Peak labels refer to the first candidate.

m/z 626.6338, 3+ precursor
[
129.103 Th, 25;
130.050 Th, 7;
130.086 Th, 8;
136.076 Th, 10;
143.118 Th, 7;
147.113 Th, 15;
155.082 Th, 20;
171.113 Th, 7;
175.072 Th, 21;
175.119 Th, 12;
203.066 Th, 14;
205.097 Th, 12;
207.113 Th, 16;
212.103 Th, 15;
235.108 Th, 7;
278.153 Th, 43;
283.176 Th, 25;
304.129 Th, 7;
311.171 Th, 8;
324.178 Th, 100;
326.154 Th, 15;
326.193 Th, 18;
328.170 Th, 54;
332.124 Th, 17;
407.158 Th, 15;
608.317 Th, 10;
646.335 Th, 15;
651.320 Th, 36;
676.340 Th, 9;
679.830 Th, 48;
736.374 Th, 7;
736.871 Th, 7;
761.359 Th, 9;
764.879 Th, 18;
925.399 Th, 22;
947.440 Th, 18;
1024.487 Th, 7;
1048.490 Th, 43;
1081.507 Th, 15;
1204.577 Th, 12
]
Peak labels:
147.113: y1 +K
278.153: y2 +M
646.335: y5 +RPD
761.359: y6 +D
947.440: y7 +W
1048.490: y8 +T
1204.577: y10 +GV
651.320: y11^2 +P
679.830: y12^2 +G
736.374: y13^2 +L
764.879: y14^2 +G
203.066: b2 +DS
407.158: b4 +FG
129.103: y1-H2O
130.086: y1-NH3
332.124: b3-H2O
175.072: a2
143.118: internal GL-CO
155.082: internal GP
171.113: internal GL
205.097: internal FG
207.113: internal SF-CO
212.103: internal GPG
235.108: internal SF
311.171: internal GPGV
736.871: y13^2 isotope
Candidate: DSFGLGPGVTWDRPDMK (0.99)
Mods: none; Theoretical neutral mass: 1876.8778 Da; Error: +1.0 ppm; Share of listed intensity explained: 60%; Bonds covered: 12 of 16; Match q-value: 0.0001; Source protein: FHA domain protein (MXAN_1361, Q1DCK5); Measured neutral mass: 1876.880 Da

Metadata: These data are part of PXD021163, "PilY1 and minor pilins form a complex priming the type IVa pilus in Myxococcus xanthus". The sample was obtained from Myxococcus xanthus DK 1622. Conditions of this sample: strain: DK1622 derivative. Digestion: trypsin. The instrument in this experiment was Q Exactive.